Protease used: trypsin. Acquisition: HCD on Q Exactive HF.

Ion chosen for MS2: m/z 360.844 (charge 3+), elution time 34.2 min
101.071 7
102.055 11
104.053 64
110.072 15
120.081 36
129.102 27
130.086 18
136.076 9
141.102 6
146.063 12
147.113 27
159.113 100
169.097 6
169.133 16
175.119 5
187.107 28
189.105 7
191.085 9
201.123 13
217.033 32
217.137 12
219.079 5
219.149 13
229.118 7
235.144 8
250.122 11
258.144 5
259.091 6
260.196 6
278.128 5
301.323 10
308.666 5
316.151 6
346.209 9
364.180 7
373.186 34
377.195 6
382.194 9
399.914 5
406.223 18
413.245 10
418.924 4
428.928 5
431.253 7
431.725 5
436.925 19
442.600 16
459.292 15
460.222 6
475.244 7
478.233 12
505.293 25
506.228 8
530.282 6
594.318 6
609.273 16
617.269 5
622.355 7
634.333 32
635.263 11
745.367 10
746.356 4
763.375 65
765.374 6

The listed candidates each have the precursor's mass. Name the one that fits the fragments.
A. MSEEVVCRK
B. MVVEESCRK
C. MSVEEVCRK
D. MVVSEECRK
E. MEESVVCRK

Option C.

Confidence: secure
Peaks accounted for:
- y6, 763.38
- immonium M, 104.05
- y6-H2O++, 373.19
- y5, 634.33
- y1, 147.11
- y1-H2O, 129.10
- y4, 505.29
- y1-NH3, 130.09
- y3, 406.22
- immonium E, 102.06
- y6-H2O, 745.37
- y6++, 382.19
- a2, 191.09
- y8++, 475.24
- int SVE, 316.15
- y7++, 431.73
- y5-H2O++, 308.67
- b2, 219.08
- y6-NH3, 746.36